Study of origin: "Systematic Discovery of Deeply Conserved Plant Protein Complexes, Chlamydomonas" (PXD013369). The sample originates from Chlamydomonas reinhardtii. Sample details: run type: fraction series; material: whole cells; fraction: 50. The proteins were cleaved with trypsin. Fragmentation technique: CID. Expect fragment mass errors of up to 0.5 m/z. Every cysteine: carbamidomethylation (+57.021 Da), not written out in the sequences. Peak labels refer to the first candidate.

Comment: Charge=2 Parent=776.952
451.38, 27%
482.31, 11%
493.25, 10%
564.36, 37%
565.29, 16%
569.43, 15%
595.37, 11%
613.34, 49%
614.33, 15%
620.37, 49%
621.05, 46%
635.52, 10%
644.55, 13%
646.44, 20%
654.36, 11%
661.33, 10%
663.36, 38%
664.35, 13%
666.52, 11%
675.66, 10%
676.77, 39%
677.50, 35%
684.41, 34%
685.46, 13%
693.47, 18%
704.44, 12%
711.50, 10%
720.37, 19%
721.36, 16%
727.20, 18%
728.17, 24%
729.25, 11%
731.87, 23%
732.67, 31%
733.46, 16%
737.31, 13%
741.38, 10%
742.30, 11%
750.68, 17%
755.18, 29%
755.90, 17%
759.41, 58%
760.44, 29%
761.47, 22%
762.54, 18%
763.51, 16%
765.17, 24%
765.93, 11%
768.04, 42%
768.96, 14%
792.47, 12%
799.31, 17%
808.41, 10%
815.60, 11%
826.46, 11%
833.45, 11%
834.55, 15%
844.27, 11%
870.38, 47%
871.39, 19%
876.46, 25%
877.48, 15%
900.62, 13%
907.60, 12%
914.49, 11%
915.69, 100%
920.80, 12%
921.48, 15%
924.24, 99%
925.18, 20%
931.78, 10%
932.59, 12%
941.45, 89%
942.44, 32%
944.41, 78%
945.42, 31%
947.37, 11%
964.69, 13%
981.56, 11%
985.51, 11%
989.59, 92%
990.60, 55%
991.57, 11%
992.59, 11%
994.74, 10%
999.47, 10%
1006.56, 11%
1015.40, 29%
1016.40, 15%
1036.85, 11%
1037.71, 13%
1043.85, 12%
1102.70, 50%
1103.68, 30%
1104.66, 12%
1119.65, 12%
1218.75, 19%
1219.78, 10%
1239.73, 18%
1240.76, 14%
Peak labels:
* 451.38 = b4
* 564.36 = b5
* 565.29 = b5 M+1
* 620.37 = y11^2
* 646.44 = y6
* 677.50 = b6
* 768.04 = p-H2O^2
* 792.47 = b7
* 876.46 = y8
* 877.48 = y8 M+1
* 907.60 = b8
* 989.59 = y9
* 990.60 = y9 M+1
* 1006.56 = b9
* 1102.70 = y10
* 1103.68 = y10 M+1
* 1119.65 = b10
* 1218.75 = b11
* 1219.78 = b11 M+1
* 1239.73 = y11
* 1240.76 = y11 M+1
Ranking:
- SIIHIIDDVIVSTK (99%)
Formula: C70H121N17O22; Theoretical neutral mass: 1551.8872 Da; Bonds covered: 9 of 13; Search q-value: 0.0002; Species: Chlamydomonas reinhardtii; Measured neutral mass: 1551.889 Da; Order not fixed by the main ion series: S1-I3, S12-K14